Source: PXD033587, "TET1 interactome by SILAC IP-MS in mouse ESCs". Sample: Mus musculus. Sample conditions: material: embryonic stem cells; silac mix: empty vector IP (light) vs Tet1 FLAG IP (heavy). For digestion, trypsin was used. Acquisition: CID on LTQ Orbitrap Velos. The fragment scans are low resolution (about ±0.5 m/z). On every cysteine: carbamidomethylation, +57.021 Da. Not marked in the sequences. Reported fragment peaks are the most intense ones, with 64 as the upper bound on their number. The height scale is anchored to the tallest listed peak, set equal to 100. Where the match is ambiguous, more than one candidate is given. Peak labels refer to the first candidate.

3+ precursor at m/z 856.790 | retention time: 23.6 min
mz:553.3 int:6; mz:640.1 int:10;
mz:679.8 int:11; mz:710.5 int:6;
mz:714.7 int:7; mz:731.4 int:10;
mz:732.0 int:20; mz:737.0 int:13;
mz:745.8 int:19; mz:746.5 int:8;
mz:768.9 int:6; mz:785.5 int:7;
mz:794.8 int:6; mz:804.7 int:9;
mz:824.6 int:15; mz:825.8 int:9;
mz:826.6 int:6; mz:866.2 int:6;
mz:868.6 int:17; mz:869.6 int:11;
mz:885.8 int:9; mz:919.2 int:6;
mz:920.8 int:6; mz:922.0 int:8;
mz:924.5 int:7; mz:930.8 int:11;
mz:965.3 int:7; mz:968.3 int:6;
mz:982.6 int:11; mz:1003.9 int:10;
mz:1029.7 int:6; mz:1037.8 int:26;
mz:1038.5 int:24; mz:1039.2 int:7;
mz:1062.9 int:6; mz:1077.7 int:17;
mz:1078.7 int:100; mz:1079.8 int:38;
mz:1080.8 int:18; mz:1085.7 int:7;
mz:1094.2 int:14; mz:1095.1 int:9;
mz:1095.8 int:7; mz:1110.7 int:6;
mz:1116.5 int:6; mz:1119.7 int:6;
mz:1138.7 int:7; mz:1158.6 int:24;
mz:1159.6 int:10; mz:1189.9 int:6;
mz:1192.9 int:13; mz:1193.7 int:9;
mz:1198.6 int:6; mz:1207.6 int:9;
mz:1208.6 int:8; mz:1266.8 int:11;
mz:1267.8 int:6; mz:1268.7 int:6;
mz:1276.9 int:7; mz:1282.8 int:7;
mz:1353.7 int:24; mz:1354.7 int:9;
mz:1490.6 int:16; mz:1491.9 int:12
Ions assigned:
710.5 → y6
868.6 → y8
1078.7 → y10
1192.9 → y21(2+)
731.4 → b7
1138.7 → b10
1353.7 → b12
1490.6 → b13
1037.8 → b19(2+)
1094.2 → b20(2+)
1207.6 → b22(2+)
737.0 → b13-18(2+)
785.5 → b14-18(2+)
982.6 → a9
869.6 → y8 isotope
1079.8 → y10 isotope
1354.7 → b12 isotope
Proposed peptide: ALCAEADR(+10.01)LQQSHPLSASQIQVK(+8.01), probability 99%
Modifications: a heavy SILAC label on R8 and a heavy SILAC label on K23; Molecular formula: C95[13C]12H180N28[15N]6O36S; Theoretical neutral mass: 2567.3245 Da; Explained intensity: 43%; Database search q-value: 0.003; Organism: Mus musculus; Observed mass: 2567.348 Da; Residues whose order the peaks leave open: A1-L2, C3-D7, R8-Q10, Q11-S12, P14-L15, S16-A17, S18-Q19, Q21-V22